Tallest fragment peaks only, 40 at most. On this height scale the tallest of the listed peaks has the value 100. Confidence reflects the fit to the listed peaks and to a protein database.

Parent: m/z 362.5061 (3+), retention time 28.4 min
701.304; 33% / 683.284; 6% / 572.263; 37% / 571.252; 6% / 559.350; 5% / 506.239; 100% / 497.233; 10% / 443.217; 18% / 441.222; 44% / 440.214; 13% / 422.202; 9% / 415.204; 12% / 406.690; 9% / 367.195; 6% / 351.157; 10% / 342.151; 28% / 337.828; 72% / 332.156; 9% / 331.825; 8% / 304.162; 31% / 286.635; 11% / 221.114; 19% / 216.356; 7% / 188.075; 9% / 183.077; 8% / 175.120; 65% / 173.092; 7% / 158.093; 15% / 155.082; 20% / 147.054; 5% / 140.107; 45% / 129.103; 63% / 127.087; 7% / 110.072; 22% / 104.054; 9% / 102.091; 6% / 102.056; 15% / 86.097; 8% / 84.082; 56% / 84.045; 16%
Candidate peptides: {"EAK(+56.03)EMHER": 0.90}
Formula: C44H72N14O16S
Explained intensity: 45%
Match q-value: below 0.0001
Organism: Homo sapiens
Order not fixed by the main ion series: E1-A2
Assignments: 84.045 -> Imm-E-H2O, 102.056 -> a1+, 104.054 -> Imm-M, 110.072 -> Imm-H, 158.093 -> y1-NH3+, 173.092 -> a2+, 175.120 -> y1+, 183.077 -> b2-H2O+, 221.114 -> y3++, 286.635 -> y4++, 304.162 -> y2+, 342.151 -> y5-H2O++, 351.157 -> y5++, 367.195 -> b3-H2O+, 441.222 -> y3+, 443.217 -> y6++, 572.263 -> y4+, 701.304 -> y5+

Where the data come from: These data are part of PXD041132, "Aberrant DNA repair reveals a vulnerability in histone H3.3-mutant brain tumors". Material from Homo sapiens was analysed. The sample: strain: U2OS; material: cells (histone gel bands from total extract). Digestion of the proteins employed trypsin. The mass spectrometer used was Q Exactive HF, with HCD as the fragmentation method.